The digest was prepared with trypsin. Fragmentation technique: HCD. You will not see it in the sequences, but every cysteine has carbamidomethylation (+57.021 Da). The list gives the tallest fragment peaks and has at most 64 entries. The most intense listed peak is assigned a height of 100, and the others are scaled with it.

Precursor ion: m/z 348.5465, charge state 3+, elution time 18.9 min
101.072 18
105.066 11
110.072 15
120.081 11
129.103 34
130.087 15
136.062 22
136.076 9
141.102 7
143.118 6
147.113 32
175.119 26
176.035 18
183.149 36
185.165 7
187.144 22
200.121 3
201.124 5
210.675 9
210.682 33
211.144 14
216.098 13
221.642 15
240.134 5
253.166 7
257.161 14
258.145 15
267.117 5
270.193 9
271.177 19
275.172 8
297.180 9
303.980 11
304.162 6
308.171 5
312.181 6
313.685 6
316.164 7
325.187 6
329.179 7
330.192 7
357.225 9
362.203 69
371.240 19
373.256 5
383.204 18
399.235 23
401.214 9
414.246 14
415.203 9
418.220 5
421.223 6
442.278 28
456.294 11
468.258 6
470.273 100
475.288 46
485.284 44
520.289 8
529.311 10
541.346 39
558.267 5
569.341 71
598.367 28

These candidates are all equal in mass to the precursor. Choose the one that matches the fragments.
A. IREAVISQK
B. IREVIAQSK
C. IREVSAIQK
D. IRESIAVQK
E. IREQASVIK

Candidate A: IREAVISQK. b and y ions that find a matching peak: 9 for A, 5 for B, 5 for C, 5 for D and 4 for E.

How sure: 99%
Marked peaks: 147.113 (y1 +K), 275.172 (y2 +Q), 362.203 (y3 +S), 475.288 (y4 +I), 270.193 (b2 +IR), 399.235 (b3 +E), 200.121 (b3 2+), 470.273 (b4 +A), 569.341 (b5 +V), 129.103 (y1-H2O), 130.087 (y1-NH3), 257.161 (y2-H2O), 258.145 (y2-NH3), 253.166 (b2-NH3), 371.240 (a3), 442.278 (a4), 541.346 (a5), 101.072 (immonium Q)